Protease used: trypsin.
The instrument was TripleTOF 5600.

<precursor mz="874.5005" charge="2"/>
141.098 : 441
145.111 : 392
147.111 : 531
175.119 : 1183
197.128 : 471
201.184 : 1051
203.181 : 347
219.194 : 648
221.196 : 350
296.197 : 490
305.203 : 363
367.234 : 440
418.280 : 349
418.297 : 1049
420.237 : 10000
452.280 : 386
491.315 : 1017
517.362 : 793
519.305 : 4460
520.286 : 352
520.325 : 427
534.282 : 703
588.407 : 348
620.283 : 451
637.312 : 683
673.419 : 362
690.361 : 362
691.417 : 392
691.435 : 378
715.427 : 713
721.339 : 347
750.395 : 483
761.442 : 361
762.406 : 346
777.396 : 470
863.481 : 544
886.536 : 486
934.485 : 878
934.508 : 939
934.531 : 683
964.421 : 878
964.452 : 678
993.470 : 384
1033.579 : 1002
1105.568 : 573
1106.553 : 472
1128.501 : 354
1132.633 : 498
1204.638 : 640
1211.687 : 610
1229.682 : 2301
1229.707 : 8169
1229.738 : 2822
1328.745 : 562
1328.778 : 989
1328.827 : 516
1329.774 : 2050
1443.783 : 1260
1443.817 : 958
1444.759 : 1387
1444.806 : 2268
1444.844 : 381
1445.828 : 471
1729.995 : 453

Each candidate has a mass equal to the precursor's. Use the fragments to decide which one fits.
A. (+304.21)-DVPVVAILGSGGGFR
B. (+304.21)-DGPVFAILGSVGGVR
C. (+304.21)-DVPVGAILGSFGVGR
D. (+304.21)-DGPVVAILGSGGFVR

The answer is A. Number of matched b and y ions: 12 for A, 3 for B, 8 for C and 3 for D.

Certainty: 0.99
Fragment matches: 175.12 [y1]; 637.31 [y7]; 750.40 [y8]; 863.48 [y9]; 934.51 [y10]; 1033.58 [y11]; 1132.63 [y12]; 1229.71 [y13]; 1328.78 [y14]; 420.24 [b1]; 519.31 [b2]; 715.43 [b4]; 620.28 [y7-NH3]; 1211.69 [y13-H2O]; 491.32 [a2]; 197.13 [internal VP]; 296.20 [internal VPV]; 367.23 [internal PVVA]